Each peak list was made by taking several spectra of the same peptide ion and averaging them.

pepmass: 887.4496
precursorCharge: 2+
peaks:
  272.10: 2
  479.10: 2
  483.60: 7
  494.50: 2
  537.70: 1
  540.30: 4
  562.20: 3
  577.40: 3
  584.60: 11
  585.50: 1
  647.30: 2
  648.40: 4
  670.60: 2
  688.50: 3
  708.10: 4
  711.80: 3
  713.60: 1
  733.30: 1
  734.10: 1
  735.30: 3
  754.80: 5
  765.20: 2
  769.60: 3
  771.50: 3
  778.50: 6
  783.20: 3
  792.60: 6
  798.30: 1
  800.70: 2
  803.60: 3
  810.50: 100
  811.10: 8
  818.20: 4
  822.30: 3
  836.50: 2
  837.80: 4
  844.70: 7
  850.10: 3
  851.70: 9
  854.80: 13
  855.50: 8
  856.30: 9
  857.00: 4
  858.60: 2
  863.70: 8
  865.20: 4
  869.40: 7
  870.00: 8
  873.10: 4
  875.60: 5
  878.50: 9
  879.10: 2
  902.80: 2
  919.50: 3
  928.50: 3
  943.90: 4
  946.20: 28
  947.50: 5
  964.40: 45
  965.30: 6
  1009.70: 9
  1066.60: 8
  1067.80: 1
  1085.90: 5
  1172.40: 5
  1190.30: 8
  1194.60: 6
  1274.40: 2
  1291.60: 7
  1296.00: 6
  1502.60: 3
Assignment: FAFLTQGGAAPETPNPR
Match probability: 0.99
Modified residues: none
Formula: C80H120N22O24
Backbone bonds with an ion: 9 of 16
From protein: Deferrochelatase (efeB, P31545)
Residues: 98-114
Order taken from the database: F1-A2, F3-L4, P11-E12, P14-R17
Interpreted peaks: 584.60 = y(5), 810.50 = y(7), 1009.70 = y(10), 1066.60 = y(11), 1194.60 = y(12), 648.40 = y(13)²⁺, 778.50 = y(15)²⁺, 822.30 = b(8), 964.40 = b(10), 1291.60 = b(13), 792.60 = y(7)-H2O, 875.60 = b(9)-H2O, 947.50 = b(10)-NH3, 878.50 = precursor-H2O²⁺, 585.50 = y(5) iso1, 965.30 = b(10) iso1

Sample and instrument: Species of origin: Escherichia coli. Fragmentation = CID. Expect fragment mass errors of up to 0.5 m/z.